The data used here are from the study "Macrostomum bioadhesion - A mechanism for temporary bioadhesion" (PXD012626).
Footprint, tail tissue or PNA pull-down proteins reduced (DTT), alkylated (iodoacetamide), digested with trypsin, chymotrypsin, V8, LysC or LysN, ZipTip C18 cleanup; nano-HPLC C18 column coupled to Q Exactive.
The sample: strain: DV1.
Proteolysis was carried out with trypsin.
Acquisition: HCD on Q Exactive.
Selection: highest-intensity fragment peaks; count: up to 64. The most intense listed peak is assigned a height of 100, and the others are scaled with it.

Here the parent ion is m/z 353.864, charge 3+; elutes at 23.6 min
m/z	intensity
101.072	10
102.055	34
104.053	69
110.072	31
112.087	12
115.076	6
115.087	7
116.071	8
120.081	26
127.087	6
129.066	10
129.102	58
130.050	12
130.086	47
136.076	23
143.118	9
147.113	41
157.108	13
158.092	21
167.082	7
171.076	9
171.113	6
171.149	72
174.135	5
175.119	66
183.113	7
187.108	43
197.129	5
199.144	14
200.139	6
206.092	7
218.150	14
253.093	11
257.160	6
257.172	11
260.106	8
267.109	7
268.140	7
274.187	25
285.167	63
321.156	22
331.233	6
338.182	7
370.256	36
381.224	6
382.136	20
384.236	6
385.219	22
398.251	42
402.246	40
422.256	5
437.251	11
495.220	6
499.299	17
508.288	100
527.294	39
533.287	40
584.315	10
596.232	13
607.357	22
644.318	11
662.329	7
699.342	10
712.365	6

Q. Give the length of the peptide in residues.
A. 8 amino acid residues.

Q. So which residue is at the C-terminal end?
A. R (arginine).

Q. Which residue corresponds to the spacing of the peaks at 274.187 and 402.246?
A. Measured gap 128.059 versus residue mass 128.059: a match to glutamine (Q).

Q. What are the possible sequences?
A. {"RQLEMQVR": "99%"}

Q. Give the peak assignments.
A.
m/z 175.12: y1 +R
m/z 274.19: y2 +V
m/z 402.25: y3 +Q
m/z 533.29: y4 +M
m/z 662.33: y5 +E
m/z 285.17: b2 +RQ
m/z 398.25: b3 +L
m/z 527.29: b4 +E
m/z 157.11: y1-H2O
m/z 158.09: y1-NH3
m/z 257.16: y2-NH3
m/z 384.24: y3-H2O
m/z 385.22: y3-NH3
m/z 644.32: y5-H2O
m/z 268.14: b2-NH3
m/z 381.22: b3-NH3
m/z 321.16: b5-NH3^2+
m/z 257.17: a2
m/z 370.26: a3
m/z 499.30: a4
m/z 101.07: Imm-Q
m/z 102.06: Imm-E
m/z 104.05: Imm-M
m/z 112.09: Imm-R-NH3

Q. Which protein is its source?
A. Paramyosin (A0A1I8JI03), residues 1810 to 1817 (not unique: other genes encoding it, 3).

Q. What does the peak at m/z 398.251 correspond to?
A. The peak at m/z 398.251 belongs to b3, i.e. the first 3 residues (RQL), charge 1+.

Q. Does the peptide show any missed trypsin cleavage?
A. The enzyme failed to cut after R1, giving a count of 1.